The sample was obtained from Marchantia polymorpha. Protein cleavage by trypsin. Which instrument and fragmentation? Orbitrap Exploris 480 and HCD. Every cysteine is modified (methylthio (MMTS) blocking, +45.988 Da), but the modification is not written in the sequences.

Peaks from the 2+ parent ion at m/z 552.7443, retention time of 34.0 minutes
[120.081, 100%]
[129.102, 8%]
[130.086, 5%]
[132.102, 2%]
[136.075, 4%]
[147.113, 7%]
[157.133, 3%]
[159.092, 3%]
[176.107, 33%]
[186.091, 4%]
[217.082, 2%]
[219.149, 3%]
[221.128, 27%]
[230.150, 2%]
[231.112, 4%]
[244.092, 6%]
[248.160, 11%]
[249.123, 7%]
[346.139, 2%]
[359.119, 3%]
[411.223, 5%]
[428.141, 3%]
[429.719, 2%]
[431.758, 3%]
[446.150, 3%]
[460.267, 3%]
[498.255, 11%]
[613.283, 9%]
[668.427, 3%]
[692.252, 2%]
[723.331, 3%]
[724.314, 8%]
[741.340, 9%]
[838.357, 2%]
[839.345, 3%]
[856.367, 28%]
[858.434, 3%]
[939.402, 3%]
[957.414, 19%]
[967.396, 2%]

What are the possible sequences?
FTDQDSYTK (99%)

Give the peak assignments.
120.081 -> imm. F, 129.102 -> y1-18, 130.086 -> y1-17, 136.075 -> imm. Y, 147.113 -> y1, 217.082 -> internal-TD, 221.128 -> a2, 230.150 -> y2-18, 231.112 -> b2-18, 244.092 -> internal-DQ, 248.160 -> y2, 249.123 -> b2, 346.139 -> b3-18, 359.119 -> internal-DQD, 411.223 -> y3, 446.150 -> internal-DQDS, 498.255 -> y4, 613.283 -> y5, 723.331 -> y6-18, 724.314 -> y6-17, 741.340 -> y6, 838.357 -> y7-18, 839.345 -> y7-17, 856.367 -> y7, 939.402 -> y8-18, 957.414 -> y8

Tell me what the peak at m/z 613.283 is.
It is y5 at m/z 613.283: the last 5 residues (DSYTK), charge 1+.

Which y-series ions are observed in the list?
y1, y2, y3, y4, y5, y6, y7 and y8.

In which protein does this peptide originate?
Myb-like domain-containing protein (AXG93_3102s1010, A0A176WA73), residues 281 to 289.